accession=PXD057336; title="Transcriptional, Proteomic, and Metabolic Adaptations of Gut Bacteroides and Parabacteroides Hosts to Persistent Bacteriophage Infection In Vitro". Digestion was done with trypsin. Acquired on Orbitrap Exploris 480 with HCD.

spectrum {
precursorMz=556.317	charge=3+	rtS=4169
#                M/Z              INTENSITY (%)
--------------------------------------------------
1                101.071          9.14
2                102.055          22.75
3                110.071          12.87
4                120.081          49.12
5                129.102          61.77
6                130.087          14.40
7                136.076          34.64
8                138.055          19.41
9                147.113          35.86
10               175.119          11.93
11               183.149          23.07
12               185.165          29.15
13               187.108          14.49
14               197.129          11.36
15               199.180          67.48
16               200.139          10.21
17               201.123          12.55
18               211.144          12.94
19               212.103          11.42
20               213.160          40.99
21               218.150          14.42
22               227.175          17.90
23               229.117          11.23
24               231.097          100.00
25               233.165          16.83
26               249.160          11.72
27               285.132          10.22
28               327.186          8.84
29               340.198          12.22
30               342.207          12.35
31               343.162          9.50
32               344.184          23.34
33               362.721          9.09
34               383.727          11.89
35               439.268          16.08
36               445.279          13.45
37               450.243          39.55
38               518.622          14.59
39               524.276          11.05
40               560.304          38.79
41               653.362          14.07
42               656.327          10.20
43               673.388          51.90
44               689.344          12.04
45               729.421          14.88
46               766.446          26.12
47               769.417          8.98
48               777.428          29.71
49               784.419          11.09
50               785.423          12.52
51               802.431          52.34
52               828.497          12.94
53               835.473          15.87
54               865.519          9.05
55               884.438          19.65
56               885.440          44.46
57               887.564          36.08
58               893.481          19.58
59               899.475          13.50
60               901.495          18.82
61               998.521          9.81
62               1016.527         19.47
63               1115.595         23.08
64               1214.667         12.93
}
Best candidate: LPNKVVDVEIDNLAK
ID confidence: 0.99
Runners-up: none
Molecular formula: C74H127N19O24
Bonds covered: 12 of 14
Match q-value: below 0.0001
Residues the ladder does not order: N3-K4, N12-L13
Ions assigned: y1 147.113, y2 218.150, y4 445.279, y5 560.304, y6 673.388, y7 802.431, y8 901.495, y9 1016.527, y10 1115.595, y11 1214.667, y14^2 777.428, y14^3 518.622, b2 211.144, b7 766.446, b7^2 383.727, b8 865.519, y1-H2O 129.102, y1-NH3 130.087, y2-H2O 200.139, y2-NH3 201.123, y7-H2O 784.419, y9-H2O 998.521, a2 183.149, int(PNK) 340.198, int(IDN) 343.162, int(PNKV) 439.268, int(PNKVVD) 653.362, imm. E 102.055